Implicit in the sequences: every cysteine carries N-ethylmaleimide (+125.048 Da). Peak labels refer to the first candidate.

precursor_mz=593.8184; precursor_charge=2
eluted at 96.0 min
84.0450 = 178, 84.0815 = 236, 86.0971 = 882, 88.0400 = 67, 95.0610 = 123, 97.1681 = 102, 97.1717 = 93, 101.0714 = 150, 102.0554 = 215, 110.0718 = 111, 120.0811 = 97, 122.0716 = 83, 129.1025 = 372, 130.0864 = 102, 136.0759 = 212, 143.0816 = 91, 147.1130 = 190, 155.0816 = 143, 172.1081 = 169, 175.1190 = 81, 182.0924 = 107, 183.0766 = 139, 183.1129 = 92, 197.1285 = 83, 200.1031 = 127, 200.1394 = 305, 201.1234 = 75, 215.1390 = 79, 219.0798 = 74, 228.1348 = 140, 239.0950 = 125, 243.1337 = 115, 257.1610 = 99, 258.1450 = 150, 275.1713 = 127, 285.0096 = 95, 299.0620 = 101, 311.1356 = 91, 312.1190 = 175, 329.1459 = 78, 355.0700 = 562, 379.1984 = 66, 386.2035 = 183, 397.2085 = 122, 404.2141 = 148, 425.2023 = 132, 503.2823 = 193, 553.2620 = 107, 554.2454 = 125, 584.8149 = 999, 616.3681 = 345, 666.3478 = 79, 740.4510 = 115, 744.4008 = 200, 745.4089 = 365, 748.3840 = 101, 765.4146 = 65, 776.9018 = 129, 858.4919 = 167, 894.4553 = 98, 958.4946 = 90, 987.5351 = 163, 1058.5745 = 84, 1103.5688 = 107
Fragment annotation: [(84.0450, "Imm-E-H2O"), (84.0815, "Imm-K-NH3"), (86.0971, "Imm-L/I"), (101.0714, "a1"), (102.0554, "Imm-E"), (129.1025, "y1-H2O"), (130.0864, "y1-NH3"), (147.1130, "y1"), (172.1081, "a2"), (182.0924, "b2-H2O"), (183.0766, "b2-NH3"), (200.1031, "b2"), (215.1390, "int(EL-CO)"), (243.1337, "int(EL)"), (257.1610, "y2-H2O"), (258.1450, "y2-NH3"), (275.1713, "y2"), (311.1356, "b3-H2O"), (312.1190, "b3-NH3"), (329.1459, "b3"), (386.2035, "y3-H2O"), (404.2141, "y3"), (425.2023, "b4-NH3"), (503.2823, "y4"), (553.2620, "b5-H2O"), (554.2454, "b5-NH3"), (584.8149, "parent-H2O²⁺"), (616.3681, "y5"), (666.3478, "b6-H2O"), (745.4089, "y6"), (765.4146, "b7-H2O"), (858.4919, "y7"), (894.4553, "b8-H2O"), (987.5351, "y8"), (1058.5745, "y9")]
Sequence: QAELELVEQK
Confidence: 99%
Alternatives: none
Elemental formula: C51H87N13O19
Calculated monoisotopic mass: 1185.6241 Da
Error: -1.6 ppm
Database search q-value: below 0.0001

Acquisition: Sample source (organism): Drosophila melanogaster. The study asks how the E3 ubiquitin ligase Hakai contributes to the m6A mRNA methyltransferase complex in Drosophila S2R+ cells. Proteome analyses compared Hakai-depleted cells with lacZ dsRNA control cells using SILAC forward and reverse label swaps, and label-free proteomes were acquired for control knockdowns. S2R+ cells depleted by dsRNA over 6 days, MG132 for 6 h before RIPA lysis; SILAC heavy/light lysates mixed 1:1, in-gel trypsin digestion, C18 StageTips; LC-MS/MS on Q Exactive Plus, MaxQuant quantification. Conditions of this sample: strain: S2R+; material: cells; genotype: control knockdown (lacZ dsRNA). Cleaved with trypsin. Precursors were fragmented using HCD; instrument: Q Exactive Plus.